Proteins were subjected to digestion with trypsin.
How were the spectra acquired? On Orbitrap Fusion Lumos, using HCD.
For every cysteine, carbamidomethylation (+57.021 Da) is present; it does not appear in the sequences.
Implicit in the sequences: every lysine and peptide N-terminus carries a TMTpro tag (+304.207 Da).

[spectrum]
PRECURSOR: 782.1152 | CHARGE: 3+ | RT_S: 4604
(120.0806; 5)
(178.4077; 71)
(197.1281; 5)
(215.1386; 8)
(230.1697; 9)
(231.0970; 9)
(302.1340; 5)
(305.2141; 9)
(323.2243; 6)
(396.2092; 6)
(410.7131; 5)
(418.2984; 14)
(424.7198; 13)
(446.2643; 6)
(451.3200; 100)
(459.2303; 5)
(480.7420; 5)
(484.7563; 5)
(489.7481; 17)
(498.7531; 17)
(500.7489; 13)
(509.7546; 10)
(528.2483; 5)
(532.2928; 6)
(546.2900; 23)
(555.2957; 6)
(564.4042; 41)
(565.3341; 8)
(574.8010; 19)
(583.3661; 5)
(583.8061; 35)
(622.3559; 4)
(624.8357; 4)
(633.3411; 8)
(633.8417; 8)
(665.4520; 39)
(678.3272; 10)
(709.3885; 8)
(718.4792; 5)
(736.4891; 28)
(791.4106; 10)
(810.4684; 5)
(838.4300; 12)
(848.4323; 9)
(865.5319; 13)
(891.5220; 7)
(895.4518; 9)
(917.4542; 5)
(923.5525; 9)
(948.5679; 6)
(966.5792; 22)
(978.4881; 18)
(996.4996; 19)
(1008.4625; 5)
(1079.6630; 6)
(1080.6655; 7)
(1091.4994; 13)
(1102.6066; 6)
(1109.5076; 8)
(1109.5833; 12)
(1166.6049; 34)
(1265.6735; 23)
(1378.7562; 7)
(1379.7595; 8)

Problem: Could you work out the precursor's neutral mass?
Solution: 2343.324 Da, the result of (m/z minus 1.00728) times 3.

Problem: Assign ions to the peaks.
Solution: 197.1281: internal TL-H2O | 215.1386: internal TL | 231.0970: internal TE | 302.1340: internal TEA | 305.2141: cleaved tag | 418.2984: b(1) | 451.3200: y(1) | 564.4042: y(2) | 565.3341: b(2) | 622.3559: b(3) | 665.4520: y(3) | 709.3885: b(4) | 718.4792: y(4)-H2O | 736.4891: y(4) | 838.4300: b(5) | 865.5319: y(5) | 895.4518: b(6) | 948.5679: y(6)-H2O | 966.5792: y(6) | 978.4881: b(7)-H2O | 996.4996: b(7) | 1079.6630: y(7) | 1080.6655: y(7) isotope | 1102.6066: b(9)-CH4SO | 1109.5833: b(8) | 1166.6049: b(9) | 1265.6735: b(10) | 1378.7562: b(11) | 1379.7595: b(11) isotope

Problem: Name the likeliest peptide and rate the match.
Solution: IM(ox)GSEGTLGVITEATIK (prob. 99%)

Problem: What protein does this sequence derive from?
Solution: Alkyldihydroxyacetonephosphate synthase, peroxisomal (AGPS, O00116), residues 364 to 380.

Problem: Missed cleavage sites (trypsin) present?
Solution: None present.

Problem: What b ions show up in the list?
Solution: b1, b2, b3, b4, b5, b6, b7, b8, b9, b10 and b11.